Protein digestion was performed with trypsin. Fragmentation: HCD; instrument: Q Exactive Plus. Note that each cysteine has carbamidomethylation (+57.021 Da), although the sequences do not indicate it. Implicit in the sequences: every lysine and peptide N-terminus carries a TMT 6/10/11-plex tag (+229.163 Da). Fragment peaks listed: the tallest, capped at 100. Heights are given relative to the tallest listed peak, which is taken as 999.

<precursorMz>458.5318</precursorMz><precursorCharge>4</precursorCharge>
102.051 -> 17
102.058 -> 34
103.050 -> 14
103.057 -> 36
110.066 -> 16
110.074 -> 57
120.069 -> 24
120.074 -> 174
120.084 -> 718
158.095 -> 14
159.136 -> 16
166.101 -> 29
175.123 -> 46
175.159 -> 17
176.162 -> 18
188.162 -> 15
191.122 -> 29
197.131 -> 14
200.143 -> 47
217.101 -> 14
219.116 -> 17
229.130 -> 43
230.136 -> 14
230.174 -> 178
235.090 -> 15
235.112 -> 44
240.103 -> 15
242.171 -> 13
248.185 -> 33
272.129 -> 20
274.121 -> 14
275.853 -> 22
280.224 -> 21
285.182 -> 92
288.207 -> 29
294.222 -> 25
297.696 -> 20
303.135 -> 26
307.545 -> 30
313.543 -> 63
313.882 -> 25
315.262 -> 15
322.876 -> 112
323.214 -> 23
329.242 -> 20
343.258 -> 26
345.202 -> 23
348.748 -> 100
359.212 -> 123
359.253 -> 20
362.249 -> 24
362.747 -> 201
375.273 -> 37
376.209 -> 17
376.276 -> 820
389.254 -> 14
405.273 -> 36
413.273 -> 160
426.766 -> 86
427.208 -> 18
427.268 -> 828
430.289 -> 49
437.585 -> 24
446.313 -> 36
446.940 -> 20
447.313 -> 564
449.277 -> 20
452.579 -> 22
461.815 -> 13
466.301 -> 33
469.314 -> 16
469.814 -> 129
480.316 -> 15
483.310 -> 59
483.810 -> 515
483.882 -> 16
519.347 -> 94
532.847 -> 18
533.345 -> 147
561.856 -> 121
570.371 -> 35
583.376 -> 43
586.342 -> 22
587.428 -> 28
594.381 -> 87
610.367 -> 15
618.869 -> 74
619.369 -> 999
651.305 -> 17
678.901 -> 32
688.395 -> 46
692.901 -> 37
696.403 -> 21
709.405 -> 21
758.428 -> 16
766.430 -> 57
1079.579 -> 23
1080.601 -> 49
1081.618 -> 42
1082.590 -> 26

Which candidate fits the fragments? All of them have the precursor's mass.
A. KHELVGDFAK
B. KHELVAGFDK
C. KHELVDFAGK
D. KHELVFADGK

The answer is KHELVGDFAK, option A. Matched b and y ions per candidate: 16 for A, 11 for B, 11 for C and 12 for D.

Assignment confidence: 99%
Assignments:
285.182,b(3)+++
297.696,y(3)++
322.876,b(4)+++
359.253,y(1)-NH3
362.747,b(2)++
376.276,y(1)
427.268,b(3)++
430.289,y(2)-NH3
447.313,y(2)
483.810,b(4)++
533.345,b(5)++
561.856,b(6)++
587.428,b(1)
594.381,y(3)
610.367,b(7)-H2O++
619.369,b(7)++
692.901,b(8)++
709.405,y(4)
766.430,y(5)